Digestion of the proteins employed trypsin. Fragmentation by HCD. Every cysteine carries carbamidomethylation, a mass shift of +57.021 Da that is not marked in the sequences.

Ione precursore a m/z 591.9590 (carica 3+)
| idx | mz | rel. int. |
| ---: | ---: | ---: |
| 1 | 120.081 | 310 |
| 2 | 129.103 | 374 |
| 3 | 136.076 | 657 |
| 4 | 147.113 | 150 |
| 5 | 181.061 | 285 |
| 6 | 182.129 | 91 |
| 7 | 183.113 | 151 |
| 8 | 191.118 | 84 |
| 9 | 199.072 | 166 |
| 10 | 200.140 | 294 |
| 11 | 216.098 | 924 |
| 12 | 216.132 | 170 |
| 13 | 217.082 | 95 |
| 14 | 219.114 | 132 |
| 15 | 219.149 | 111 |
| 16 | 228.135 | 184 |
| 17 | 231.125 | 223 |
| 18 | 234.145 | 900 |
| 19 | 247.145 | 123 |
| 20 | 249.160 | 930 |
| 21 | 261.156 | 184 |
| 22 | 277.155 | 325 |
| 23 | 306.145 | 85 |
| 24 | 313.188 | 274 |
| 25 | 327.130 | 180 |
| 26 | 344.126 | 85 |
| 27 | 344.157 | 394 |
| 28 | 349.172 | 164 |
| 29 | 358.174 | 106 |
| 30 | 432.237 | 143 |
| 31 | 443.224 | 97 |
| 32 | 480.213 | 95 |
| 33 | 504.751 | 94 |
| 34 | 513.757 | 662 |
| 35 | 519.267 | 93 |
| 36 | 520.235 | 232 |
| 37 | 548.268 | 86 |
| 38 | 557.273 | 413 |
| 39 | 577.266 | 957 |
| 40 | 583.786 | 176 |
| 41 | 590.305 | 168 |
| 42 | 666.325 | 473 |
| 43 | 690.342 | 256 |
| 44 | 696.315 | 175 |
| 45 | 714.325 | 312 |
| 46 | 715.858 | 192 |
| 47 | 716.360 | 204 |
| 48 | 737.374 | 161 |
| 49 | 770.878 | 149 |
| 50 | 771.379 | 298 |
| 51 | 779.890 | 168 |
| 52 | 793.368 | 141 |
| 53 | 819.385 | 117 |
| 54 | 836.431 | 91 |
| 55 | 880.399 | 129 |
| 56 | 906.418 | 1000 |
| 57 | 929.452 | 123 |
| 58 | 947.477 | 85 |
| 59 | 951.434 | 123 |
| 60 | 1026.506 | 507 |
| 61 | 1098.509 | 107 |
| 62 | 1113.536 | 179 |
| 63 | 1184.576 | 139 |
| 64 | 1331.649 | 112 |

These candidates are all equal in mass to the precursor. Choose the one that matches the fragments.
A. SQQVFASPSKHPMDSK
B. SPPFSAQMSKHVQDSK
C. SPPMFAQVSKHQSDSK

Result: A, SQQVFASPSKHPMDSK. Series b and y, matched ions: 19 for A, 4 for B and 4 for C.

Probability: 99%
Matched peaks: y5+ = 577.27 | b2+ = 216.10 | y2+ = 234.15 | y9++ = 513.76 | y9+ = 1026.51 | y12++ = 666.33 | y10++ = 557.27 | b3+ = 344.16 | y1-H2O+ = 129.10 | y6+ = 714.33 | immonium F = 120.08 | y14-NH3++ = 771.38 | int. QV-CO = 200.14 | int. PSK = 313.19 | y13++ isotope = 716.36 | y13++ = 715.86 | int. QV = 228.14 | b3-NH3+ = 327.13 | y10+ = 1113.54 | y11-H2O++ = 583.79 | y6-H2O+ = 696.32 | y2-H2O+ = 216.13 | b11-H2O++ = 590.31 | y14++ = 779.89 | b2-NH3+ = 199.07 | y3+ = 349.17 | y1+ = 147.11 | y11+ = 1184.58 | int. FA = 219.11 | int. VF = 247.15 | y8+ = 929.45 | y12+ = 1331.65 | int. VF-CO = 219.15 | b4+ = 443.22 | y4+ = 480.21 | y9-H2O++ = 504.75 | y10-H2O++ = 548.27 | int. PMD = 344.13 | int. FAS = 306.15 | int. FA-CO = 191.12